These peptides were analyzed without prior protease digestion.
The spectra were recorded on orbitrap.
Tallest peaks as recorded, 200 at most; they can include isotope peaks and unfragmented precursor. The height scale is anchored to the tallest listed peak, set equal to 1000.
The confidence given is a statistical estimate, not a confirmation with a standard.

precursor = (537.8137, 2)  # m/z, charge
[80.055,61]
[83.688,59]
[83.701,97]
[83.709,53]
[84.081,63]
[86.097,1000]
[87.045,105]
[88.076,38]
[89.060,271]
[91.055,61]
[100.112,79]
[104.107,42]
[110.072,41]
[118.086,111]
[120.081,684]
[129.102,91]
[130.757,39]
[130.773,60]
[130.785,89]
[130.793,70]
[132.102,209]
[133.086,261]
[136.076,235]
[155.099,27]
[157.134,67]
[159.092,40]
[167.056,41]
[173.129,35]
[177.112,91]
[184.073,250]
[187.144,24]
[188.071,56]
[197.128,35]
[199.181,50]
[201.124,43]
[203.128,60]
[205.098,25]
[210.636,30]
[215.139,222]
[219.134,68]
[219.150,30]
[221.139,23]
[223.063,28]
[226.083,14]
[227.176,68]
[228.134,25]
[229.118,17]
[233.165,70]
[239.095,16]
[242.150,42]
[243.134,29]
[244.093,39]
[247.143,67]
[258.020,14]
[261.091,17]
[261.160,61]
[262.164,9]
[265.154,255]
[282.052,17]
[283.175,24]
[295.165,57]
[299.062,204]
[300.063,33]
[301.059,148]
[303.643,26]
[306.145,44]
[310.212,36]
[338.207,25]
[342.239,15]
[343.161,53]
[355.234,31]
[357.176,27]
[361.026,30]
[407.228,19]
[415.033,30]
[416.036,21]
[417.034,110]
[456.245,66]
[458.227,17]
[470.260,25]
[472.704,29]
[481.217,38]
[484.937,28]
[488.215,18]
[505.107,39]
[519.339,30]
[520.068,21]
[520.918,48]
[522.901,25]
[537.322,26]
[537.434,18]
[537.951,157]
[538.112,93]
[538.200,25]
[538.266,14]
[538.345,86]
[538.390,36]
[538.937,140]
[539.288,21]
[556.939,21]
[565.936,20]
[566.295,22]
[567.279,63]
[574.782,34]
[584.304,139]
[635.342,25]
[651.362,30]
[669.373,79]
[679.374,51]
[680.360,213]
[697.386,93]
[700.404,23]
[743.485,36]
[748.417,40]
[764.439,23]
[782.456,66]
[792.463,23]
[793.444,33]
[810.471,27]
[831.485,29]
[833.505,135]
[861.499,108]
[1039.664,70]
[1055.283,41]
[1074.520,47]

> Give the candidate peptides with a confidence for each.
QLIDNLLFV (confidence 0.99)

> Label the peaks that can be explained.
y1 +V at 118.086, y2 +F at 265.154, b2 +QL at 242.150, b3 +I at 355.234, b4 +D at 470.260, b5 +N at 584.304, b6 +L at 697.386, b7 +L at 810.471, y2-H2O at 247.143, b3-NH3 at 338.207, b5-H2O at 566.295, b5-NH3 at 567.279, b6-H2O at 679.374, b6-NH3 at 680.360, b7-H2O at 792.463, b7-NH3 at 793.444, internal IDN at 343.161, internal LIDN at 456.245, immonium L/I at 86.097, immonium F at 120.081

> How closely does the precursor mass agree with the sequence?
Theory gives m/z 537.8133; the error is then +0.7 ppm.